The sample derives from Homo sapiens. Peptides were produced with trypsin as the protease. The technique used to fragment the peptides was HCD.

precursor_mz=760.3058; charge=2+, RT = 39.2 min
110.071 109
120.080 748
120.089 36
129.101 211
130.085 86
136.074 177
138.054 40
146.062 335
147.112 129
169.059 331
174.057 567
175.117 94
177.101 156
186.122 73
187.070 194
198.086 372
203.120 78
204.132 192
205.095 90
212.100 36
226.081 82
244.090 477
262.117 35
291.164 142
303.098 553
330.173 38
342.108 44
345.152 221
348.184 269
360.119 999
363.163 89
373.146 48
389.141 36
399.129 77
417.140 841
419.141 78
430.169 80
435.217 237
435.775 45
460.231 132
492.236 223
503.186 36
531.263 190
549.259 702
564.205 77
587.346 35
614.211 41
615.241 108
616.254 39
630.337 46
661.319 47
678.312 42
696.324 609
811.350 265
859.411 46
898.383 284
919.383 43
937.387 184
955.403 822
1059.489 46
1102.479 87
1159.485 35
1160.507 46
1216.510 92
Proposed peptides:
- (carb)-MEGGFGSDFGGSGSGK [99%]
Modified residues: carbamylation on the N-terminus
Chemical formula: C62H90N18O25S
Theoretical neutral mass: 1518.6045 Da
Order not fixed by the main ion series: M1-E2
Fragment ions:
110.071 109 unknown
120.080 748 F immonium
120.089 36 unknown
129.101 211 y1-H2O
130.085 86 y1-NH3
136.074 177 unknown
138.054 40 unknown
146.062 335 unknown
147.112 129 y1
169.059 331 int EG-H2O
174.057 567 unknown
175.117 94 unknown
177.101 156 int GF-CO
186.122 73 y2-H2O
187.070 194 int EG
198.086 372 unknown
203.120 78 unknown
204.132 192 y2
205.095 90 int GF
212.100 36 unknown
226.081 82 int EGG-H2O
244.090 477 int EGG
262.117 35 int GGF
291.164 142 y3
303.098 553 unknown
330.173 38 y4-H2O
342.108 44 unknown
345.152 221 unknown
348.184 269 y4
360.119 999 unknown
363.163 89 unknown
373.146 48 unknown
389.141 36 unknown
399.129 77 unknown
417.140 841 unknown
419.141 78 unknown
430.169 80 unknown
435.217 237 y5
435.775 45 unknown
460.231 132 unknown
492.236 223 y6
503.186 36 unknown
531.263 190 unknown
549.259 702 y7
564.205 77 unknown
587.346 35 unknown
614.211 41 unknown
615.241 108 unknown
616.254 39 unknown
630.337 46 unknown
661.319 47 unknown
678.312 42 y8-H2O
696.324 609 y8
811.350 265 y9
859.411 46 unknown
898.383 284 y10
919.383 43 unknown
937.387 184 y11-H2O
955.403 822 y11
1059.489 46 unknown
1102.479 87 y12
1159.485 35 y13
1160.507 46 unknown
1216.510 92 y14